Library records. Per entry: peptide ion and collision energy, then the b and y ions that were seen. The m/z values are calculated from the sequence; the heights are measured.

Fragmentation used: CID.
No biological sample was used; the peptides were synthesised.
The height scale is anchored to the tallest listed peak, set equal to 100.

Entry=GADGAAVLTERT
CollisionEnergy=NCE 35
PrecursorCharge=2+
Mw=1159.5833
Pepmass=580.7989
	244.0928=2 b3
	276.1666=3 y2
	301.1143=1 b4
	372.1514=7 b5
	405.2092=10 y3
	443.1885=8 b6
	506.2569=28 y4
	516.7697=4 y10^2
	521.2698=100 b11^2
	542.2569=22 b7
	552.2882=3 y11^2
	619.3409=33 y5
	655.3409=19 b8
	718.4094=18 y6
	756.3887=8 b9
	789.4465=16 y7
	860.4836=2 y8
	885.4312=3 b10
	917.5051=2 y9
	1041.5323=2 b11

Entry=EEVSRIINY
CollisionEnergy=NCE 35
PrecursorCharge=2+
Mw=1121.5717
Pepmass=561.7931
	182.0812=28 y1
	259.0925=8 b2
	296.1241=95 y2
	301.1506=12 b5^2
	339.7003=15 y5^2
	357.6927=5 b6^2
	358.1609=8 b3
	409.2082=32 y3
	414.2347=6 b7^2
	432.7505=9 y7^2
	445.1929=14 b4
	471.2562=100 b8^2
	497.2718=12 y8^2
	522.2922=11 y4
	601.2940=17 b5
	678.3933=31 y5
	714.3781=18 b6
	765.4254=62 y6
	827.4622=74 b7
	864.4938=22 y7
	941.5051=20 b8
	993.5364=2 y8

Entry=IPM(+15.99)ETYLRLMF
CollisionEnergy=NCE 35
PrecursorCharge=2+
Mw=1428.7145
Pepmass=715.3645
	297.1267=2 y2
	487.2221=2 b4
	510.7628=10 b8^2
	566.3119=10 y4
	567.3048=24 b9^2
	588.2698=2 b5
	610.2961=4 y9^2
	632.8251=35 b10^2
	658.8225=100 y10^2
	679.3960=7 y5
	751.3331=2 b6
	842.4593=9 y6
	864.4172=3 b7
	943.5070=9 y7
	1020.5182=5 b8
	1072.5496=8 y8
	1133.6023=6 b9
	1219.5850=7 y9

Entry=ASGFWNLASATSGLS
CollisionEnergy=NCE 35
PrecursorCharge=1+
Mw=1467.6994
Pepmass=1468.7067
	776.3726=9 b7
	806.4254=2 y9
	847.4097=12 b8
	920.4683=4 y10
	934.4418=8 b9
	1005.4789=18 b10
	1106.5265=14 b11
	1193.5586=7 b12
	1250.5801=17 b13
	1253.6161=1 y12
	1310.6376=7 y13
	1363.6641=100 b14
	1397.6696=2 y14

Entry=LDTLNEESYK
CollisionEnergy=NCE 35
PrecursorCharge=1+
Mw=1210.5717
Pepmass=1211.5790
	397.2082=4 y3
	526.2507=12 y4
	557.2930=2 b5
	655.2933=7 y5
	686.3356=3 b6
	769.3363=15 y6
	815.3781=3 b7
	882.4203=8 y7
	902.4102=3 b8
	983.4680=100 y8
	1065.4735=8 b9
	1098.4950=3 y9

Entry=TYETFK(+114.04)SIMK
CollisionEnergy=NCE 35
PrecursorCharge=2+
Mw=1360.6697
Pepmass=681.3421
	265.1183=35 b2
	278.1533=19 y2
	391.2374=12 y3
	394.1609=22 b3
	434.2415=4 y6^2
	478.2694=82 y4
	484.7653=6 y7^2
	486.2271=8 b7^2
	495.2086=14 b4
	542.7691=4 b8^2
	549.2866=31 y8^2
	608.2894=5 b9^2
	630.8183=20 y9^2
	642.2770=18 b5
	720.4073=65 y5
	867.4757=58 y6
	884.4149=33 b6
	968.5234=96 y7
	971.4469=8 b7
	1084.5310=17 b8
	1097.5659=100 y8
	1215.5714=29 b9

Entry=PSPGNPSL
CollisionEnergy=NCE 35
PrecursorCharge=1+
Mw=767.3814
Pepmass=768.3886
	316.1867=8 y3
	339.1663=1 b4
	430.2296=3 y4
	453.2092=21 b5
	550.2620=2 b6
	584.3038=100 y6
	637.2940=4 b7
	671.3359=4 y7

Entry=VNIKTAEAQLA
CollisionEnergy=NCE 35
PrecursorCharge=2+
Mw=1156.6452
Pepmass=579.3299
	203.1390=6 y2
	214.1186=4 b2
	314.1949=1 b6^2
	327.2027=5 b3
	331.1976=2 y3
	402.2347=4 y4
	414.2347=2 b8^2
	455.2976=5 b4
	478.2640=36 b9^2
	529.7957=4 y10^2
	531.2773=6 y5
	534.8060=100 b10^2
	556.3453=7 b5
	602.3144=1 y6
	627.3824=7 b6
	703.3621=4 y7
	756.4250=12 b7
	827.4622=8 b8
	831.4570=5 y8
	944.5411=5 y9
	955.5208=42 b9

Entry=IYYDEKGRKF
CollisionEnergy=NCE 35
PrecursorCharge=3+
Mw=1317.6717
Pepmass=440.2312
	166.0863=5 y1
	254.1555=1 y4^2
	277.1547=13 b2
	318.2030=4 y5^2
	382.7243=31 y6^2
	507.3038=2 y4
	513.2562=4 b8^2
	521.7695=100 y8^2
	555.2449=7 b4
	577.3036=8 b9^2
	603.3011=47 y9^2

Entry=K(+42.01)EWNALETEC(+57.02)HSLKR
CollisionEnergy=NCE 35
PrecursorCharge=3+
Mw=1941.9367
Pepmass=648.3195
	300.1554=9 b2
	300.6425=2 b4^2
	400.7134=2 y6^2
	486.2347=5 b3
	503.3300=3 y4
	515.7585=5 y8^2
	580.2798=4 y9^2
	600.2776=1 b4
	636.8219=26 y10^2
	640.3889=3 y5
	671.3148=3 b5
	672.3405=10 y11^2
	720.8143=2 b11^2
	729.3619=18 y12^2
	800.4196=2 y6
	822.4016=100 y13^2
	884.9198=1 b14^2
	886.9229=15 y14^2
	1030.5099=1 y8

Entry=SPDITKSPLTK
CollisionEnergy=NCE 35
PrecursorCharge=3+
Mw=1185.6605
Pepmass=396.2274
	147.1128=3 y1
	185.0921=16 b2
	229.6523=28 y4^2
	248.1605=5 y2
	273.1683=23 y5^2
	300.1190=11 b3
	321.6765=8 b6^2
	337.2158=7 y6^2
	361.2445=38 y3
	365.1925=10 b7^2
	387.7396=25 y7^2
	413.2031=7 b4
	444.2816=31 y8^2
	458.2973=39 y4
	470.2609=3 b9^2
	501.7951=100 y9^2
	514.2507=10 b5
	520.7848=5 b10^2
	545.3293=26 y5
	550.3215=98 y10^2
	642.3457=16 b6
	673.4243=3 y6
	729.3777=3 b7
	774.4720=3 y7

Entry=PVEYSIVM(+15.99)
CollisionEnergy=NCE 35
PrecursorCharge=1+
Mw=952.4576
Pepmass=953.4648
	326.1711=20 b3
	378.2057=3 y3
	465.2378=6 y4
	489.2344=29 b4
	576.2664=16 b5
	628.3011=10 y5
	689.3505=53 b6
	757.3437=8 y6
	788.4189=100 b7

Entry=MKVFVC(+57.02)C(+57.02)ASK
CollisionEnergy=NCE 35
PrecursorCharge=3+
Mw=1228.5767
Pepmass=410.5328
	130.5750=3 b2^2
	147.1128=3 y1
	233.1099=3 y4^2
	234.1448=6 y2
	260.1427=6 b2
	303.1776=15 b5^2
	305.1819=11 y3
	313.1253=34 y5^2
	359.2112=11 b3
	362.6595=14 y6^2
	383.1929=16 b6^2
	436.1937=6 y7^2
	463.2083=2 b7^2
	465.2126=40 y4
	485.7279=32 y8^2
	498.7268=2 b8^2
	506.2795=14 b4
	542.2429=3 b9^2
	549.7754=100 y9^2
	605.3480=10 b5
	625.2432=49 y5
	724.3116=8 y6
	765.3786=1 b6
	871.3801=1 y7
	970.4485=1 y8